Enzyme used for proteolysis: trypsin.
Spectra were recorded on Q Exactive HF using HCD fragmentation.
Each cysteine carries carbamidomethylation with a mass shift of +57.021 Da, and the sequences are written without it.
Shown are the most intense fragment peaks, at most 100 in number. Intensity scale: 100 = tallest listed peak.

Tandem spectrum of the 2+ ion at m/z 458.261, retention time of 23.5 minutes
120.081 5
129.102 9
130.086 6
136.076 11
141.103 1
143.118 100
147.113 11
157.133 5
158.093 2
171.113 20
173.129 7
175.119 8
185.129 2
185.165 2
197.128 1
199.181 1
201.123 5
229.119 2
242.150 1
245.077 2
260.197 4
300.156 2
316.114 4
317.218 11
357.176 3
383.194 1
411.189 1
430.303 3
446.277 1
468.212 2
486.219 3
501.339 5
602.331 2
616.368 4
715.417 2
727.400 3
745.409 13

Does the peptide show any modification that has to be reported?
None to report.

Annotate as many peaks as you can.
129.10 y1-H2O
130.09 y1-NH3
143.12 a2
147.11 y1
157.13 internal AL-CO
171.11 b2
185.13 internal AL
201.12 internal VE-CO
229.12 internal VE
242.15 internal ALG
245.08 internal ED
260.20 y2
300.16 b3
316.11 internal EDA
317.22 y3
357.18 internal DALG
430.30 y4
468.21 b5-H2O
486.22 b5
501.34 y5
616.37 y6
727.40 y7-H2O
745.41 y7

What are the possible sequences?
AVEDALGIK, probability 0.99

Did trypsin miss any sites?
No missed cleavages.